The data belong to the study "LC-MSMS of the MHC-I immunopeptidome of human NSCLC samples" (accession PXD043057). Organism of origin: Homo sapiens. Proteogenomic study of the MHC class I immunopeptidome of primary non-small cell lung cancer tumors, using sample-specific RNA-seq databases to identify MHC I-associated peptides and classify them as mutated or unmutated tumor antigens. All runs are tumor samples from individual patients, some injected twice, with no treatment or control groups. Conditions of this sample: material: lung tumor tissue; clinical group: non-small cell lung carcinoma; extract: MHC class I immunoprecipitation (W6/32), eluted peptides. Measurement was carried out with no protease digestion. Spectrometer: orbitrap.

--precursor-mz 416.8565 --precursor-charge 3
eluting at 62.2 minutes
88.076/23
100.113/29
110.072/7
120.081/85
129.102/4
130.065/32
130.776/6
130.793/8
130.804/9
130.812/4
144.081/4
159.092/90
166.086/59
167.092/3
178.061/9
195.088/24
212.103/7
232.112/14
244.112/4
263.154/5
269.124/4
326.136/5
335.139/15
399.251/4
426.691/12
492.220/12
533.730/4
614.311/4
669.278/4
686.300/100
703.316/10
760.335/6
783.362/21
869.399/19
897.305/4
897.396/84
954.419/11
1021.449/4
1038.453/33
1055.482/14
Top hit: GHYRGDPNWF (99%)
PTMs: none; Elemental formula: C58H73N17O15; Calculated mass: 1247.5472 Da; Precursor mass error: +0.4 ppm; Intensity explained: 64%; Bonds covered: 4 of 9; Organism: Homo sapiens; Measured neutral mass: 1247.548 Da
Fragment matches:
110.072: H immonium
120.081: F immonium
159.092: W immonium
166.086: y1+
167.092: a2+
195.088: b2+
212.103: internal PN
335.139: b6-NH3++
492.220: internal YRGD
533.730: b9-NH3++
669.278: b6-NH3+
686.300: b6+
869.399: a8+
897.396: b8+